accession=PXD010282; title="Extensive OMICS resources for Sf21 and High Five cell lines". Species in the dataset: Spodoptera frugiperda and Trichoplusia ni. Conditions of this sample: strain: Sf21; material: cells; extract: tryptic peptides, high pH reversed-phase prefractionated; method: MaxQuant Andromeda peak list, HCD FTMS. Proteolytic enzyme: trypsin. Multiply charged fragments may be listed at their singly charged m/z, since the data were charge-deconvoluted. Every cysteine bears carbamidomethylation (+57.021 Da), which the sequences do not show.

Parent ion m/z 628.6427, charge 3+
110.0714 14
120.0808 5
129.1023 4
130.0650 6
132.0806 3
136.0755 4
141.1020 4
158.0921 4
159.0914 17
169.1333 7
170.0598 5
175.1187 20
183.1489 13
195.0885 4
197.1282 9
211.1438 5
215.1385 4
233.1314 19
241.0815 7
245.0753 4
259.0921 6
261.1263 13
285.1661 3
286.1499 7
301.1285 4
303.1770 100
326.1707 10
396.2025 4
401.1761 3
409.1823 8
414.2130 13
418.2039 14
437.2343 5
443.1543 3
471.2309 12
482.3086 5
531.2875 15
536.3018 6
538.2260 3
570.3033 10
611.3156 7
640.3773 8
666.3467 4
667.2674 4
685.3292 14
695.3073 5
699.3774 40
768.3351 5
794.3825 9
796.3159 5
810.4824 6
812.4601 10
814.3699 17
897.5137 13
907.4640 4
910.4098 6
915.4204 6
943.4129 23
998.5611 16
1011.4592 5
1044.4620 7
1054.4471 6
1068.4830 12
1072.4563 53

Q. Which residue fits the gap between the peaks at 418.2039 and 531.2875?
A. Taking the difference yields 113.0836, in agreement with leucine or isoleucine (L/I), residue mass 113.0841.

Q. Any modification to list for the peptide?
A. No, nothing to report.

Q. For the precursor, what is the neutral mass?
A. Take the m/z, subtract 1.00728, multiply what remains by 3, and you get 1882.906 Da.

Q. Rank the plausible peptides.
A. {"LYHGVDEEEIAPLDQR": 0.99}

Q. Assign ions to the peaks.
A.
303.1770 y2
1072.4563 b9
699.3774 y6
943.4129 b8
175.1187 y1
814.3699 b7
531.2875 y4
685.3292 b6
110.0714 Imm-H
418.2039 y3
414.2130 b3
183.1489 int. PL-CO
471.2309 b4
570.3033 b5
326.1707 int. PLD
812.4601 y7
409.1823 int. HGVD
241.0815 int. EE-H2O
286.1499 y2-NH3
1044.4620 a9
611.3156 y5-NH3
259.0921 int. EE
1054.4471 b9-H2O
915.4204 a8
211.1438 int. PL
136.0755 Imm-Y
396.2025 b3-H2O
245.0753 int. DE
195.0885 int. HG
158.0921 y1-NH3
301.1285 int. YH
285.1661 y2-H2O
401.1761 y3-NH3

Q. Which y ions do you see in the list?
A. y1, y2, y3, y4, y6 and y7.

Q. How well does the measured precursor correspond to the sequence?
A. m/z calculated: 628.6426. Resulting error: +0.1 ppm.

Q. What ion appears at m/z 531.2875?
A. m/z 531.2875 represents y4, namely the last 4 residues (LDQR), charge 1+.

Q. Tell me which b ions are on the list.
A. b3, b4, b5, b6, b7, b8 and b9.